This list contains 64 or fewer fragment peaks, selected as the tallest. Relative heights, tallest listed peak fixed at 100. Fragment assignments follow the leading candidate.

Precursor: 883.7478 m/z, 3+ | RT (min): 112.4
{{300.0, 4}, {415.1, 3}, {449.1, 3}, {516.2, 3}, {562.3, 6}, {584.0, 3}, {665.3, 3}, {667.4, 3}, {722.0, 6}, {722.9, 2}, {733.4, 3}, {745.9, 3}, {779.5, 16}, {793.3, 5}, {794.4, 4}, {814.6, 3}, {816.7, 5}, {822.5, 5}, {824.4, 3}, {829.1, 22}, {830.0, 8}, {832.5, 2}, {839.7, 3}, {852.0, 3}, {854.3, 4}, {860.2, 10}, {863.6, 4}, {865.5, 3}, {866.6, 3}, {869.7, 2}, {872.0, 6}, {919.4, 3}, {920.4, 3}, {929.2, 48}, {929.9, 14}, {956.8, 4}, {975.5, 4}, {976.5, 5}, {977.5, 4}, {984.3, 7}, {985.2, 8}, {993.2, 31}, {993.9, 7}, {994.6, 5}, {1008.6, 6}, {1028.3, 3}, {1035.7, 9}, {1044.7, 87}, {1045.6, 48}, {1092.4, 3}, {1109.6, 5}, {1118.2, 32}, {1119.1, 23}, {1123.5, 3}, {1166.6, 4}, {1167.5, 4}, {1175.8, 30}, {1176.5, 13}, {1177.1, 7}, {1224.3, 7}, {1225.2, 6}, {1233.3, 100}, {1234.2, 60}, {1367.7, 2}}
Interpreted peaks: 667.4 is y5, 814.6 is y6 +F, 1008.6 is y8 +GH, 1166.6 is y10 +SA, 722.0 is y12(2+) +YL, 779.5 is y13(2+) +D, 829.1 is y14(2+) +V, 929.2 is y16(2+) +SL, 993.2 is y17(2+) +Q, 1044.7 is y18(2+) +C, 1118.2 is y19(2+) +F, 1175.8 is y20(2+) +D, 1233.3 is y21(2+) +D, 860.2 is y22(3+) +L, 300.0 is b3 +ALD, 415.1 is b4 +D, 665.3 is b6 +FC, 793.3 is b7 +Q, 975.5 is b9-H2O, 976.5 is b9-NH3, 1035.7 is b19(2+) or y18-H2O(2+), 977.5 is b9-NH3 iso1
Proposed peptide: ALDDFCQSLVDYLSAGHFSIYER
Assignment confidence: confident, 99%
Alternative assignments: none
Molecular formula: C119H173N29O38S | Calculated mass: 2648.2217 Da | Error: -0.1 ppm | Explained intensity: 58% | Cleavages seen: 14 of 22 | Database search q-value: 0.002 | Measured neutral mass: 2648.222 Da | Order not fixed by the main ion series: S8-L9, Y12-L13, S14-A15, G16-H17, S19-R23

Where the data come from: Proteins were digested with trypsin. Instrument = LTQ Orbitrap Elite; fragmentation = CID. Low-resolution MS/MS; allow 0.5 m/z on fragment masses.